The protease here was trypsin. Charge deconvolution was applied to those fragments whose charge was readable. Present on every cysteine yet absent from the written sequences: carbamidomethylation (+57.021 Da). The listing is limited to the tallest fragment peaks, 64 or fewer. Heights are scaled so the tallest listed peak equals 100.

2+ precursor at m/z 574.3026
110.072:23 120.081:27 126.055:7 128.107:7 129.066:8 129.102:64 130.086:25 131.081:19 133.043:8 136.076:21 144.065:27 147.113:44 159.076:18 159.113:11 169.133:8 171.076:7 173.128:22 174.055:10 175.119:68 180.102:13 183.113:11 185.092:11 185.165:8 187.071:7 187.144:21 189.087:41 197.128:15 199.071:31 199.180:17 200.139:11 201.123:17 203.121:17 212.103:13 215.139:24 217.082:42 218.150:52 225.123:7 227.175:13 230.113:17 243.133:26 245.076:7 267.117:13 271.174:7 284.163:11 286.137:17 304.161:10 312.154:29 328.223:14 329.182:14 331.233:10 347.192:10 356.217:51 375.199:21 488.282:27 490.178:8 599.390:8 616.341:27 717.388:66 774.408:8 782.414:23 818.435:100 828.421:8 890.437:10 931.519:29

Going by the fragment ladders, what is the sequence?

A precursor at m/z 574.3026 with charge 2+ means a neutral mass of 1146.591 Da.

We read the y series from the C-terminus, starting from water plus a proton (19.018):
y1 175.119: +156.101 = R
y2 304.161: +129.042 = E
y3 375.199: +71.038 = A
y4 488.282: +113.083 = L/I
y5 616.341: +128.059 = Q
y6 717.388: +101.047 = T
y7 818.435: +101.047 = T
y8 931.519: +113.084 = L/I
Remaining mass between the last y ion and MH+: 216.08 = a mass that would fit D + T, or E + S

Reading, N- to C-terminus: (216.08 Da)LTTQLAER (unresolved stretches are given as masses). Mass does not tell L from I, so L stands for either.

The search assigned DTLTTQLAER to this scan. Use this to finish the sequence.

The gap of 216.08 is DT, calculated 216.075.
Its calculated mass is 1146.588 Da, and the precursor gives 1146.591.

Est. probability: 99%
Matched peaks: y(7) = 818.435 | y(1) = 175.119 | y(6) = 717.388 | b(2) = 217.082 | a(2) = 189.087 | b(2)-H2O = 199.071 | b(3)-H2O = 312.154 | y(8) = 931.519 | y(4) = 488.282 | y(5) = 616.341 | y(3) = 375.199 | y(2) = 304.161